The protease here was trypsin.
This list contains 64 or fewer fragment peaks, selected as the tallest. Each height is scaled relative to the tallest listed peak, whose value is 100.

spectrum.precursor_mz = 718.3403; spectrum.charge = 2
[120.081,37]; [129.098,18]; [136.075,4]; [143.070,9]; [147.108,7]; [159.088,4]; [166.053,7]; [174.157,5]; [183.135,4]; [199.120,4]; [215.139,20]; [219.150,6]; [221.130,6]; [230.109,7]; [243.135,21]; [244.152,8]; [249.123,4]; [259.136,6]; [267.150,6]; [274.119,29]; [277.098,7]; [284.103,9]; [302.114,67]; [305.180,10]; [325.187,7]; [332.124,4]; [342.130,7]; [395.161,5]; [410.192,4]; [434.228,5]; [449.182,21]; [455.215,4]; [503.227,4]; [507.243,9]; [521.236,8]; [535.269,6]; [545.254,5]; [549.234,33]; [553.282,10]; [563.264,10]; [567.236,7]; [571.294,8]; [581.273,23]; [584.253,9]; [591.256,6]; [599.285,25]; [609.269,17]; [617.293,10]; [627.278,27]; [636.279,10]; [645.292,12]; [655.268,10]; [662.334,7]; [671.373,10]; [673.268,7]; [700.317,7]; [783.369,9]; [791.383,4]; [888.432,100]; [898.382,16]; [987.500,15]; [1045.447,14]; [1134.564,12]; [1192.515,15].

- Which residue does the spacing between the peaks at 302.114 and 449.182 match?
  For a gap of 147.068, the match is phenylalanine (F), with residue mass 147.068.

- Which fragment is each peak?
  120.081: immonium F; 274.119: a2+; 284.103: b2-H2O+; 302.114: b2+; 305.180: y3+; 342.130: internal PED; 434.228: y4+; 449.182: b3+; 455.215: internal PEDL; 584.253: internal PEDLE; 645.292: b5+; 662.334: y6+; 791.383: y7+; 888.432: y8+; 987.500: y9+; 1134.564: y10+

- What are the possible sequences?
  1. DWFVPEDLESAK (99%)
Likely also present: IEFFDFESDTGK, 2+, precursor 717.83. Ions: 243.135: b2+; 507.243: y5+; 636.279: y6+; 898.382: y8+; 1045.447: y9+; 1192.515: y10+